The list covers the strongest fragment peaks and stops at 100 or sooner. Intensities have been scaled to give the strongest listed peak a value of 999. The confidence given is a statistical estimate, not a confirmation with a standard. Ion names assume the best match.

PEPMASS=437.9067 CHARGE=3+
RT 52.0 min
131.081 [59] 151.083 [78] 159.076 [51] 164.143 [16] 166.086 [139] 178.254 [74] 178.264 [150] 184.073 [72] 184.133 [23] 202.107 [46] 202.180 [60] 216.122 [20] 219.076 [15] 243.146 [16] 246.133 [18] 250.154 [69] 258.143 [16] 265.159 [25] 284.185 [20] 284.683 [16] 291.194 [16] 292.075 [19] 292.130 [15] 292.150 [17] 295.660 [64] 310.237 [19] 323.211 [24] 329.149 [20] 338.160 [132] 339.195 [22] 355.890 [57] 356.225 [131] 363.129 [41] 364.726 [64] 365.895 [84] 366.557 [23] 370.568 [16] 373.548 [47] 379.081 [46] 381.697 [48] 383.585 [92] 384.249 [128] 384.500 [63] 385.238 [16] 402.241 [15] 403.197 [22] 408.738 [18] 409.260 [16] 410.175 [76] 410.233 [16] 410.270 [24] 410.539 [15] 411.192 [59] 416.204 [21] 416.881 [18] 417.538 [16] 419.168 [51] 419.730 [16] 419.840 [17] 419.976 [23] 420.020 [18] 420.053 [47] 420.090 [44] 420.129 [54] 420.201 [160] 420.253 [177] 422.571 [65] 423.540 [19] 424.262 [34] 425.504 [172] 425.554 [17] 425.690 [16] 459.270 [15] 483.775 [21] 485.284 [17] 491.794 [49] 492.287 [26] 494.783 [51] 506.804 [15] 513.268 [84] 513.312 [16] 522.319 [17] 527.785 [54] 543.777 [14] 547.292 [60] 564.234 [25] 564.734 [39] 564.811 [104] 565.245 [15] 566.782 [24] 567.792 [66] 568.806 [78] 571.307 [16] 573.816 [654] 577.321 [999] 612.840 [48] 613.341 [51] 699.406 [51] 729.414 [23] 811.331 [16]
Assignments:
166.086,y1
329.149,y2
527.785,y8++
577.321,y9++
612.840,y10++
159.076,b2
258.143,b3
699.406,b7
492.287,b9++
573.816,b10++
568.806,y9-NH3++
483.775,b9-NH3++
564.811,b10-H2O++
131.081,a2
613.341,y10++ isotope
Candidate peptides:
  SAVKAELRQYF (confidence 99%)
Modified residues: none
Monoisotopic mass: 1310.6983 Da
Error: -0.0 ppm
Intensity explained: 39%
Protein: Serine/threonine-protein phosphatase 2A 65 kDa regulatory subunit A alpha isoform (PPP2R1A, P30153)
Order not fixed by the main ion series: K4-L7, R8-Q9

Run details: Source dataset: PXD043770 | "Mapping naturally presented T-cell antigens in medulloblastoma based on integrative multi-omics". organism=Homo sapiens. Sample details: material: brain tumor tissue; clinical group: medulloblastoma; extract: HLA class I immunoprecipitation (W6/32). The peptides were not produced by a protease digestion step. Instrument: Orbitrap Fusion Lumos (fragmentation by CID).